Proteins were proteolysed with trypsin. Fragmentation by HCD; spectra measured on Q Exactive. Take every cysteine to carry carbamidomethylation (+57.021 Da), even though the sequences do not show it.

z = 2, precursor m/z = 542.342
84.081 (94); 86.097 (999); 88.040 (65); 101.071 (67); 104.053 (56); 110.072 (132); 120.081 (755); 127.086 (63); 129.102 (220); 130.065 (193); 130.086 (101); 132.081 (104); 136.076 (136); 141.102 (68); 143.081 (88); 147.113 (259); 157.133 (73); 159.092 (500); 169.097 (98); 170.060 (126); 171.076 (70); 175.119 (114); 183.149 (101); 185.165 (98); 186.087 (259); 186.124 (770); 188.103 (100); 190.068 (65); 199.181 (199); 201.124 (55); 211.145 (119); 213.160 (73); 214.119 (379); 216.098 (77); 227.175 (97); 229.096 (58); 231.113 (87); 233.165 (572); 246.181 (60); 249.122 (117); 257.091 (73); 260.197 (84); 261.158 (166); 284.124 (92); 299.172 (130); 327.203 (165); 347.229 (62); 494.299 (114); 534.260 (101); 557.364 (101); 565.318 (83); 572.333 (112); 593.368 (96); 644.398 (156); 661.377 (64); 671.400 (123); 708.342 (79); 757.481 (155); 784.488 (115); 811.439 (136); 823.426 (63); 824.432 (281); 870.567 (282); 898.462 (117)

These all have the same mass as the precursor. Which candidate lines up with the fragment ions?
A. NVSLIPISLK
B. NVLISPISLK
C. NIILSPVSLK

Choice B (NVLISPISLK).

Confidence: very high
What each peak is: 84.081 is immonium K-NH3, 86.097 is immonium L/I, 129.102 is y1-H2O, 130.086 is y1-NH3, 147.113 is y1, 186.124 is a2, 214.119 is b2, 260.197 is y2, 327.203 is b3, 347.229 is y3, 557.364 is y5, 644.398 is y6, 757.481 is y7, 870.567 is y8